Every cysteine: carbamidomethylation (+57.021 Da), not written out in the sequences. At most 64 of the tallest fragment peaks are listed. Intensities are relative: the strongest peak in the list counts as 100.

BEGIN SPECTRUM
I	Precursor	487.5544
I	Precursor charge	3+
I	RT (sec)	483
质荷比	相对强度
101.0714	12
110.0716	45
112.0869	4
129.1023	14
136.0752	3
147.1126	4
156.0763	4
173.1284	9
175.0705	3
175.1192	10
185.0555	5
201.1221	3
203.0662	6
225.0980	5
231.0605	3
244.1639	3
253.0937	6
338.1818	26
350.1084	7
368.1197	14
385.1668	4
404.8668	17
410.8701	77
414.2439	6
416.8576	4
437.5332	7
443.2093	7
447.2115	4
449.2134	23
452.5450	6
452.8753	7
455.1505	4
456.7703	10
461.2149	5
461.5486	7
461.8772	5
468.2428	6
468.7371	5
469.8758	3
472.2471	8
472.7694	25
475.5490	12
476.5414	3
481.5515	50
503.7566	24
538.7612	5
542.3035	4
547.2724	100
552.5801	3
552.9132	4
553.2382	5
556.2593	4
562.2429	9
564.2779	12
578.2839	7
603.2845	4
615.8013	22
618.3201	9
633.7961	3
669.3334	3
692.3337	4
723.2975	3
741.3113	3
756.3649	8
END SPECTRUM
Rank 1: DDHSASRQPEYR (0.99)
Molecular formula: C59H89N21O23
Calculated mass: 1459.6440 Da
Mass error: -1.8 ppm
Explained intensity: 67%
Cleavages seen: 8 of 11
Protein: Periphilin-1 (PPHLN1, Q8NEY8)
Protein positions: 89-100
Organism: Homo sapiens
Residues the ladder does not order: S6-R7, P9-E10
Fragment ions: imm. Q 101.0714, imm. H 110.0716, imm. R-NH3 112.0869, imm. Y 136.0752, y1 175.1192, a2 203.0662, int HS 225.0980, b2 231.0605, int DH 253.0937, y2 338.1818, b3-H2O 350.1084, b3 368.1197, b7 2+ 385.1668, y10 3+ 410.8701, y3-H2O 449.2134, b4 455.1505, y7 2+ 468.2428, p-H2O 3+ 481.5515, y8 2+ 503.7566, y9-NH3 2+ 538.7612, y9 2+ 547.2724, b10-H2O 2+ 553.2382, b10 2+ 562.2429, y4 564.2779, y10 2+ 615.8013, y5 692.3337

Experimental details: Sampled organism(s): Homo sapiens. Digest: trypsin. Method used for fragmentation: HCD.